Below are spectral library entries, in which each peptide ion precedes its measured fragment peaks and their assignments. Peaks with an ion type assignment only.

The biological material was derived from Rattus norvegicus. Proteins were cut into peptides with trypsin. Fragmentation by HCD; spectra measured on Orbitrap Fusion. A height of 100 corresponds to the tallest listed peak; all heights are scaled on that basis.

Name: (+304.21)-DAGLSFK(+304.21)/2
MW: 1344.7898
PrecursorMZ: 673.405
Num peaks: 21
120.081 18 imm. F
305.215 51 whole tag
392.247 6 a_1
420.242 100 b_1
451.321 99 y_1
463.284 8 a_2
491.279 24 b_2
548.301 65 b_3
598.390 37 y_2
633.391 33 a_4
661.385 57 b_4
685.422 53 y_3
720.422 7 a_5
730.408 25 b_5-18
748.417 35 b_5
798.502 5 y_4
855.529 7 y_5
867.489 7 a_6
877.474 7 b_6-18
895.485 4 b_6
926.562 25 y_6
Posterior probability: 0.99

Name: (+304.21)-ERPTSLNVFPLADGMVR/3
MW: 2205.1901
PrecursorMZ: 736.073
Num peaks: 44
120.081 30 imm. F
157.109 3 y_1-18
158.093 8 y_1-17
175.119 44 y_1
183.150 15 int. PL-28
189.070 4 int. GM
211.145 9 int. PL
244.093 4 int. ADG
245.129 3 int. FP
257.161 14 y_2-17
274.188 3 y_2
282.182 6 int. PLA
304.097 4 int. DGM
305.215 3 whole tag
375.134 3 int. ADGM
397.209 10 int. PLAD
434.258 5 b_1
445.224 4 y_4-17
454.230 4 int. PLADG
462.250 100 y_4
494.792 3 b_6(2+)
551.814 34 b_7(2+)
573.333 8 b_2-17
577.277 6 y_5
585.272 3 int. PLADGM
601.348 15 b_8(2+)
648.315 13 y_6
674.882 12 b_9(2+)
675.384 12 b_9(2+) M+1
761.399 11 y_7
841.420 3 y_8-17
858.452 41 y_8
1005.522 11 y_9
1074.624 3 a_7
1085.593 4 b_7-17
1102.620 11 b_7
1173.694 12 a_8
1201.690 3 b_8
1218.631 4 y_11
1219.636 5 y_11 M+1
1320.760 5 a_9
1348.756 4 b_9
1616.851 4 y_15
1617.851 6 y_15 M+1
Posterior probability: 0.99

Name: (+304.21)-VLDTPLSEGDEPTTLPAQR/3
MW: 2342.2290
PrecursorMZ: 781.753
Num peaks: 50
169.097 4 int. PA
171.113 9 int. TP-28
173.056 5 int. GD
175.119 26 y_1
181.098 10 int. TP-18
183.150 17 int. PL-28
189.087 11 int. DT-28
199.072 6 int. DT-18
199.108 9 int. TP
211.145 10 int. PL
217.082 18 int. DT
245.077 6 int. DE
256.093 4 int. SEG-18
274.104 4 int. SEG
280.166 20 int. PLS-18
282.145 17 int. PTT-18
284.088 5 int. EGD-18
286.151 9 y_2-17
297.156 11 int. PAQ
298.177 8 int. PLS
300.156 7 int. PTT
302.099 6 int. EGD
303.178 4 y_2
305.215 9 whole tag
376.288 17 a_1
389.131 7 int. SEGD
404.284 46 b_1
454.242 28 y_4-17
471.268 100 y_4
517.368 22 b_2
584.353 18 y_5
599.269 4 int. PLSEGD
632.395 82 b_3
685.401 21 y_6
705.448 9 a_4
715.432 31 b_4-18
733.443 82 b_4
786.446 14 y_7
830.496 5 b_5
865.490 5 y_8-18
883.501 72 y_8
915.586 5 a_6
943.581 12 b_6
994.535 5 y_9-18
1012.545 13 y_9
1012.604 4 b_7-18
1127.571 5 y_10
1184.593 8 y_11
1400.668 4 y_13
1401.670 4 y_13 M+1
Posterior probability: 0.99

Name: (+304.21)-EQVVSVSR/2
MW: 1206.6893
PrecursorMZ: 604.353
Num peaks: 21
158.093 17 y_1-17
175.119 100 y_1
244.141 3 y_2-18
245.125 35 y_2-17
262.151 17 y_2
327.203 8 int. QVV
344.194 4 y_3-17
361.220 7 y_3
406.263 6 a_1
431.225 5 y_4-17
434.258 30 b_1
448.252 20 y_4
547.321 7 y_5
562.317 52 b_2
633.389 7 a_3
646.389 7 y_6
661.385 45 b_3
760.453 20 b_4
774.446 32 y_7
829.474 8 b_5-18
847.484 14 b_5
Posterior probability: 0.99

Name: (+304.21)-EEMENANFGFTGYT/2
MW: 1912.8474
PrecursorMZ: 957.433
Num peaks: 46
120.081 94 imm. F
136.076 100 imm. Y
158.093 3 int. NA-28
159.077 9 int. TG
177.103 14 int. FG-28
186.088 8 int. NA
193.098 17 int. GY-28
205.098 11 int. FG
221.092 6 int. GY
221.129 6 int. FT-28
226.082 8 int. EN-18
231.113 7 int. FT-18
234.124 6 int. NF-28
244.093 7 int. EN
249.124 10 int. FT
261.091 3 int. EM
262.119 12 int. NF
265.119 14 y_2-18
283.129 10 y_2
288.135 20 int. GFT-18
305.215 5 whole tag
306.145 10 int. GFT
319.140 5 int. NFG
322.140 24 y_3-18
406.263 4 a_1
423.188 7 y_4-18
434.258 28 b_1
535.307 6 a_2
563.301 59 b_2
666.347 8 a_3
676.331 7 b_3-18
694.341 59 b_3
795.389 9 a_4
805.371 4 b_4-18
823.384 65 b_4
909.432 6 a_5
919.415 5 b_5-18
937.428 43 b_5
980.472 6 a_6
990.454 3 b_6-18
1008.465 27 b_6
1094.512 7 a_7
1105.481 8 b_7-17
1122.508 28 b_7
1269.573 4 b_8
1326.593 3 b_9
Posterior probability: 0.99

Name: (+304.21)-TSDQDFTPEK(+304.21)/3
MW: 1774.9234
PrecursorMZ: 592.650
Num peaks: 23
120.081 100 imm. F
171.113 3 int. TP-28
181.098 5 int. TP-18
199.108 16 int. TP
203.067 3 int. SD
227.104 2 int. PE
244.093 8 int. DQ
249.124 6 int. FT
305.215 28 whole tag
339.212 19 y_3(2+)
378.268 3 a_1
406.263 25 b_1
451.321 68 y_1
475.284 10 b_2-18
493.295 12 b_2
562.355 9 y_2-18
580.364 38 y_2
608.322 34 b_3
677.417 49 y_3
736.381 11 b_4
778.464 2 y_4
851.408 65 b_5
998.478 3 b_6
Posterior probability: 0.99